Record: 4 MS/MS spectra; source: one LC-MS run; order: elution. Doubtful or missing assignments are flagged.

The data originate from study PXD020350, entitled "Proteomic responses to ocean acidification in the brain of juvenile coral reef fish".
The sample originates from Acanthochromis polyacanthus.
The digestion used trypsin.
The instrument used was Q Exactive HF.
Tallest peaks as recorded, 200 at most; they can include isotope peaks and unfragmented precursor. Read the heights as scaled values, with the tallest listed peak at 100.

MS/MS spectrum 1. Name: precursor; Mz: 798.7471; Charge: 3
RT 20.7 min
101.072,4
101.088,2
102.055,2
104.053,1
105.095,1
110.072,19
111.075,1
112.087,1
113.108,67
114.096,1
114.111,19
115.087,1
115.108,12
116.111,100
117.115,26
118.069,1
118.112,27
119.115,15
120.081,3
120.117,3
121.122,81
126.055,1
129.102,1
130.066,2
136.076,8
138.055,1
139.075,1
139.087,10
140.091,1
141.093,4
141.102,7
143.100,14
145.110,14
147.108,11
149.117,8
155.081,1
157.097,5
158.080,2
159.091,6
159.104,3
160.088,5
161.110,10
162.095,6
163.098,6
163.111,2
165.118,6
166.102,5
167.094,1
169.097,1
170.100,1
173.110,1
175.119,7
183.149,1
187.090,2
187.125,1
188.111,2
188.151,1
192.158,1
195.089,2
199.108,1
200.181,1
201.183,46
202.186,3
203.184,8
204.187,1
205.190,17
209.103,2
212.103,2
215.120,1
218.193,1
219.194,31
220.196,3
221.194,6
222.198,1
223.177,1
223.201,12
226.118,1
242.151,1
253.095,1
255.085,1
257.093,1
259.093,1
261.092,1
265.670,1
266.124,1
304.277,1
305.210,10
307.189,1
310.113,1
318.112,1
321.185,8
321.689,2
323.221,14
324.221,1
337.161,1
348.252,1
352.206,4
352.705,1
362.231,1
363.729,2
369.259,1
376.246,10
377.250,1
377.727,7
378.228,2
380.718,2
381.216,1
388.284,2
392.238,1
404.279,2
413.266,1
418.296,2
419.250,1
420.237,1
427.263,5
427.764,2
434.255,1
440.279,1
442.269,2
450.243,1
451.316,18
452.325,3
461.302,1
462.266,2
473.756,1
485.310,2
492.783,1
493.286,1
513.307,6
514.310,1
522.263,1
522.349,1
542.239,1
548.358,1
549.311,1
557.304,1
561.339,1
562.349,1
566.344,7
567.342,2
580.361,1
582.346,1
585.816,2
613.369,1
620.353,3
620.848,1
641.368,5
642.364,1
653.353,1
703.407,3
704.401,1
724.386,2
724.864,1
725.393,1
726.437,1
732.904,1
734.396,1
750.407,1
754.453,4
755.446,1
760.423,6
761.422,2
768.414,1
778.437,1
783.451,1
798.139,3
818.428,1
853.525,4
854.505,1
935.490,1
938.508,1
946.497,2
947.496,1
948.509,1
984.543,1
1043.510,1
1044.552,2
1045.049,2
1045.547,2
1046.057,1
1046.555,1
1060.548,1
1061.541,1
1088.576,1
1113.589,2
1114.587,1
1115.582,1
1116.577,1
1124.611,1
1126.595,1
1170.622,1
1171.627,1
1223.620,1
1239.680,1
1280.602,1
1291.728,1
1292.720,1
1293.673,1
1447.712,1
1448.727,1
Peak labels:
mz,ion
451.316,y1
566.344,y2
703.407,y3
352.206,y3++
760.423,y4
380.718,y4++
946.497,y5
473.756,y5++
1060.548,y6
1223.620,y7
376.246,b1
513.307,b2
641.368,b3
321.185,b3++
754.453,b4
377.727,b4++
853.525,b5
427.263,b5++
984.543,b6
492.783,b6++
1113.589,b7
557.304,b7++
1170.622,b8
585.816,b8++
1447.712,b10
549.311,y2-NH3
1043.510,y6-NH3
522.263,y6-NH3++
348.252,a1
485.310,a2
613.369,a3
310.113,GHD internal
318.112,MEG internal
101.072,imm Q
102.055,imm E
104.053,imm M
110.072,imm H
136.076,imm Y
159.091,imm W
305.210,whole tag
113.108,tag reporter
114.111,tag reporter
115.108,tag reporter
116.111,tag reporter
117.115,tag reporter
118.112,tag reporter
119.115,tag reporter
120.117,tag reporter
121.122,tag reporter
111.075,imm H M+1
321.689,b3++ M+1
352.705,y3++ M+1
377.250,b1 M+1
378.228,b4++ M+1
381.216,y4++ M+1
427.764,b5++ M+1
493.286,b6++ M+1
514.310,b2 M+1
761.422,y4 M+1
947.496,y5 M+1
1114.587,b7 M+1
1115.582,b7 M+2
1116.577,b7 M+3
1171.627,b8 M+1
1448.727,b10 M+1
Top candidate: (+304.21)-AHQLVMEGYNWGHDK(+304.21) as its M+1 isotope - 0.98
Calculated mass: 2392.2208 Da | Protein: Serine/threonine-protein phosphatase (A0A3Q1G168) | Residues: 240-254

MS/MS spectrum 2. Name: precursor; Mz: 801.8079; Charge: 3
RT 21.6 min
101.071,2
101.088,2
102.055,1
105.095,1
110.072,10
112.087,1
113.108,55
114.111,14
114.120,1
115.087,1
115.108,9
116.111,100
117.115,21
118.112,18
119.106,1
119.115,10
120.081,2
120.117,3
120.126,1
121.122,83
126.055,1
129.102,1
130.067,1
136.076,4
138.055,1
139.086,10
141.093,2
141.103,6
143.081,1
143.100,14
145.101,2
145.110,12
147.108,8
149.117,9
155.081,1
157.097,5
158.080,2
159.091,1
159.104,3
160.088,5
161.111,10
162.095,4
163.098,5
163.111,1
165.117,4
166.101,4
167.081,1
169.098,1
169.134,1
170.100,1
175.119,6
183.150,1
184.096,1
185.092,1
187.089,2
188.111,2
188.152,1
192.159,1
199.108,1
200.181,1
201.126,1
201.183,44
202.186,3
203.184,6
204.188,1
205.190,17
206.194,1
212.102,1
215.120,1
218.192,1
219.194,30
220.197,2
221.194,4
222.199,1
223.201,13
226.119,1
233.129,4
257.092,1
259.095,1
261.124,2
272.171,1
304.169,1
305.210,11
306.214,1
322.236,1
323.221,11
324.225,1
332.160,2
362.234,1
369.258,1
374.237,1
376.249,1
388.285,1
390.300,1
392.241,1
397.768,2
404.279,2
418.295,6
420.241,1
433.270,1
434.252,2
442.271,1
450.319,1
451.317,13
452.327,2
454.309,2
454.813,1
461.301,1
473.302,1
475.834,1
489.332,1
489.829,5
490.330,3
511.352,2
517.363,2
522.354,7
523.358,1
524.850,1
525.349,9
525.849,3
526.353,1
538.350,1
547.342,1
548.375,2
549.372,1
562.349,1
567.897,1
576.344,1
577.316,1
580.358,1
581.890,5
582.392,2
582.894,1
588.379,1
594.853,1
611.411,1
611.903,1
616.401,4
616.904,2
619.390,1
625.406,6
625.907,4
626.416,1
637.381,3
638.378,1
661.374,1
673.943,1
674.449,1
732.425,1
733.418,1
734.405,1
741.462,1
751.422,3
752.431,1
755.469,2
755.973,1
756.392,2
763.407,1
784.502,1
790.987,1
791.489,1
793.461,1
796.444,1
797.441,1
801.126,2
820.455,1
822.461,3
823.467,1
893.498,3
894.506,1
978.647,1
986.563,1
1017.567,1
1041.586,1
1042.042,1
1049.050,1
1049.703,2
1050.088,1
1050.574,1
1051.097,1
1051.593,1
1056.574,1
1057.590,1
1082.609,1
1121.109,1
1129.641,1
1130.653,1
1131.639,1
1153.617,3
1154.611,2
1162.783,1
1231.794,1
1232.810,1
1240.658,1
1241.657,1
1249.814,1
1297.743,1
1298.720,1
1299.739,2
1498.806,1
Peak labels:
mz,ion
451.317,y1
522.354,y2
637.381,y3
751.422,y4
822.461,y5
893.498,y6
1056.574,y7
1153.617,y8
577.316,y8++
1240.658,y9
362.234,b1
397.768,b2++
454.309,b3++
978.647,b4
489.829,b4++
1049.703,b5
525.349,b5++
1162.783,b6
581.890,b6++
1249.814,b7
625.406,b7++
673.943,b8++
755.469,b9++
790.987,b10++
733.418,y4-H2O
734.405,y4-NH3
796.444,y13-NH3++
1231.794,b7-H2O
616.401,b7-H2O++
332.160,PYA internal
136.076,imm Y
305.210,whole tag
113.108,tag reporter
114.111,tag reporter
114.120,tag reporter
115.108,tag reporter
116.111,tag reporter
117.115,tag reporter
118.112,tag reporter
119.106,tag reporter
119.115,tag reporter
120.117,tag reporter
121.122,tag reporter
306.214,whole tag M+1
454.813,b3++ M+1
490.330,b4++ M+1
523.358,y2 M+1
525.849,b5++ M+1
526.353,b5++ M+2
582.392,b6++ M+1
582.894,b6++ M+2
616.904,b7-H2O++ M+1
625.907,b7++ M+1
638.378,y3 M+1
674.449,b8++ M+1
752.431,y4 M+1
755.973,b9++ M+1
791.489,b10++ M+1
823.467,y5 M+1
894.506,y6 M+1
1154.611,y8 M+1
1241.657,y9 M+1
Top candidate: (+304.21)-GK(+304.21)LAALSPYAANDAK(+304.21) as its M+1 isotope - 0.99
Calculated mass: 2401.4097 Da | Protein: Transporter (A0A3Q1ENA1) | Residues: 580-594

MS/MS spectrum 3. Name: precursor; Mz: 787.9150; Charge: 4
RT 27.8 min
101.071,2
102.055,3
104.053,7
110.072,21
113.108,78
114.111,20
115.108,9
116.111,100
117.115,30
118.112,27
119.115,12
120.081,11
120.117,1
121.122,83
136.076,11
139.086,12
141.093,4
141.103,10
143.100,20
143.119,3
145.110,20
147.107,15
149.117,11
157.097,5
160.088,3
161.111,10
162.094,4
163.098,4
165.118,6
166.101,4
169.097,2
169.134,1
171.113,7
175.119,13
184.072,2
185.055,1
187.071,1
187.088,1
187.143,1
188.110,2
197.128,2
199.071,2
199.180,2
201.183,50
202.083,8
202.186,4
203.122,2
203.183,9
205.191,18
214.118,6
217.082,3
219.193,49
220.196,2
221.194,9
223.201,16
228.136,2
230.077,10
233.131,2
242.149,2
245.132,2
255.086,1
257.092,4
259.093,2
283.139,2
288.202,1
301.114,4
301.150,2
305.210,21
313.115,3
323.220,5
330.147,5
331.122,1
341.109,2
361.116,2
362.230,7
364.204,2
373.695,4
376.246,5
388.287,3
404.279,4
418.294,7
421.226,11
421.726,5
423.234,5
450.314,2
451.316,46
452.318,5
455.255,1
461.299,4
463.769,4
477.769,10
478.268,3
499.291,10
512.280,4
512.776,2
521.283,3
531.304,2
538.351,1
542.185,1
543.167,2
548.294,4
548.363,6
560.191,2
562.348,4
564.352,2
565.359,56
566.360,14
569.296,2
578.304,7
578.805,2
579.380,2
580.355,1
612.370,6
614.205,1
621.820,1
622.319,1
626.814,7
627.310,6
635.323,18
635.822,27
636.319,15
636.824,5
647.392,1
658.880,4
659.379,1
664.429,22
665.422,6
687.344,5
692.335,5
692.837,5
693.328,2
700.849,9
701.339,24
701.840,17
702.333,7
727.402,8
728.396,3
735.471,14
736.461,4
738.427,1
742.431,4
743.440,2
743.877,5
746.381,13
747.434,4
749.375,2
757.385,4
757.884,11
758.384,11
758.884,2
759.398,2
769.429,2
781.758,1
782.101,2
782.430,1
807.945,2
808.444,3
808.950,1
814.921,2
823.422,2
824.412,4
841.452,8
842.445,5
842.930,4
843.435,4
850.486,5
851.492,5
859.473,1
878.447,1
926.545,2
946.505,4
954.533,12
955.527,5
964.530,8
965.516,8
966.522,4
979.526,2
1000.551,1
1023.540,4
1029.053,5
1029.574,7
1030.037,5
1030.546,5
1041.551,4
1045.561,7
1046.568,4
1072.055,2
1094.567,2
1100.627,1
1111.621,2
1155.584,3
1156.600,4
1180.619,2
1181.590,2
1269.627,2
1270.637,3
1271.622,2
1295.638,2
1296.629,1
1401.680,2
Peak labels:
mz,ion
451.316,y1
565.359,y2
664.429,y3
735.471,y4
850.486,y5
964.530,y6
1180.619,y8
362.230,b1
499.291,b2
612.370,b3
727.402,b4
364.204,b4++
841.452,b5
421.226,b5++
954.533,b6
477.769,b6++
1041.551,b7
521.283,b7++
1155.584,b8
578.304,b8++
1269.627,b9
635.323,b9++
700.849,b10++
757.385,b11++
842.445,b13++
647.392,y3-NH3
946.505,y6-H2O
823.422,b5-H2O
824.412,b5-NH3
1023.540,b7-H2O
512.280,b7-H2O++
569.296,b8-H2O++
626.814,b9-NH3++
692.335,b10-NH3++
242.149,IGA internal
283.139,VNS-H2O internal
301.114,NDA internal
301.150,VNS internal
313.115,NSE-H2O internal
331.122,NSE internal
102.055,imm E
104.053,imm M
110.072,imm H
305.210,whole tag
113.108,tag reporter
114.111,tag reporter
115.108,tag reporter
116.111,tag reporter
117.115,tag reporter
118.112,tag reporter
119.115,tag reporter
120.117,tag reporter
121.122,tag reporter
421.726,b5++ M+1
452.318,y1 M+1
478.268,b6++ M+1
566.360,y2 M+1
578.805,b8++ M+1
627.310,b9-NH3++ M+1
635.822,b9++ M+1
636.319,b9++ M+2
636.824,b9++ M+3
692.837,b10-NH3++ M+1
757.884,b11++ M+1
758.384,b11++ M+2
758.884,b11++ M+3
851.492,y5 M+1
1270.637,b9 M+1
Top candidate: (+304.21)-GHLDNISNNMLIGAVNSENDAVNK(+304.21) as its M+1 isotope - 0.70; or (+304.21)-GHLDNISNN(+0.98)MLIGAVNSENDAVNK(+304.21) - 0.20
The extra dalton could be deamidation or an isotope peak.

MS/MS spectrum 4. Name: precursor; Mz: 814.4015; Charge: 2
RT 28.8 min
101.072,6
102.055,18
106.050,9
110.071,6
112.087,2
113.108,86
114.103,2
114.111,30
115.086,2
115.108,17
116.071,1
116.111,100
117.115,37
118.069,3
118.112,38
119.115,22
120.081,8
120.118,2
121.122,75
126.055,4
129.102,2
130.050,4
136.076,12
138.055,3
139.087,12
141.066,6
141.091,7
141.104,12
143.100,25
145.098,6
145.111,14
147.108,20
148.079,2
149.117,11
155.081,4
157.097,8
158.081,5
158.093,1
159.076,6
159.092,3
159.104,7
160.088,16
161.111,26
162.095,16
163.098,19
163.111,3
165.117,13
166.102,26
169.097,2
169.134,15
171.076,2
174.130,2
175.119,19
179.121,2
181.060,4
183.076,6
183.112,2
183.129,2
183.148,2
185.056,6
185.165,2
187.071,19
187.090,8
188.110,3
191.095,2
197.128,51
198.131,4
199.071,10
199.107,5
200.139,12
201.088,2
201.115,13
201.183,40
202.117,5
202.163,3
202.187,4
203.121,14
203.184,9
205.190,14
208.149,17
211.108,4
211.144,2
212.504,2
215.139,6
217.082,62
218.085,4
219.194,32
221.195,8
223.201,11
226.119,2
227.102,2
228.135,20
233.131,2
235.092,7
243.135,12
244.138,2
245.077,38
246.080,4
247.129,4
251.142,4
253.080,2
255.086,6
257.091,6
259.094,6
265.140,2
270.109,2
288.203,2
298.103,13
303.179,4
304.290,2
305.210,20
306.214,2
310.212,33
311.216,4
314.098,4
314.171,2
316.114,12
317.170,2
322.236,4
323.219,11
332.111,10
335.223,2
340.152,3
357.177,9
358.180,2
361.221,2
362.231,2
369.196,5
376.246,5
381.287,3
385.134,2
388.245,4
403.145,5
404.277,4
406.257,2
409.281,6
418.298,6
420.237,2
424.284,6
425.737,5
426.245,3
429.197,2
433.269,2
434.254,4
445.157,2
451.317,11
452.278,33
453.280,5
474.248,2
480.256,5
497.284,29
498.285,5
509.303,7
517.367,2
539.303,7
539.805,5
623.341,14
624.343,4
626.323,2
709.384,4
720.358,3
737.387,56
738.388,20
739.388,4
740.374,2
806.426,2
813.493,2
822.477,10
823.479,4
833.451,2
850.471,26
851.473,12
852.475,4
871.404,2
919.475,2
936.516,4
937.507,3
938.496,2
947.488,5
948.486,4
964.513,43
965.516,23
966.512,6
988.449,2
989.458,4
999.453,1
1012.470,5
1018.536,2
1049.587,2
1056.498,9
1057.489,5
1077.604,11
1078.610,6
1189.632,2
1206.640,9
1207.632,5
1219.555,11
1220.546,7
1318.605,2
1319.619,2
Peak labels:
mz,ion
106.050,y1
235.092,y2
452.278,b1
509.303,b2
623.341,b3
737.387,b4
850.471,b5
964.513,b6
1077.604,b7
1206.640,b8
217.082,y2-H2O
332.111,y3-H2O
403.145,y4-H2O
720.358,b4-NH3
833.451,b5-NH3
947.488,b6-NH3
424.284,a1
822.477,a5
936.516,a6
298.103,EAD-H2O internal
314.171,LEA internal
316.114,EAD internal
357.177,NLE internal
429.197,LEAD internal
445.157,EADE internal
102.055,imm E
305.210,whole tag
113.108,tag reporter
114.103,tag reporter
114.111,tag reporter
115.108,tag reporter
116.111,tag reporter
117.115,tag reporter
118.112,tag reporter
119.115,tag reporter
120.118,tag reporter
121.122,tag reporter
218.085,y2-H2O M+1
306.214,whole tag M+1
358.180,NLE internal M+1
453.280,b1 M+1
624.343,b3 M+1
738.388,b4 M+1
739.388,b4 M+2
823.479,a5 M+1
851.473,b5 M+1
852.475,b5 M+2
948.486,b6-NH3 M+1
965.516,b6 M+1
966.512,b6 M+2
1078.610,b7 M+1
Top candidate: (+304.21)-FGNNINLEADES as its M+1 isotope - 0.99
Calculated mass: 1625.7840 Da | Protein: Prefoldin subunit 4 (A0A3Q1EB55) | Residues: 124-135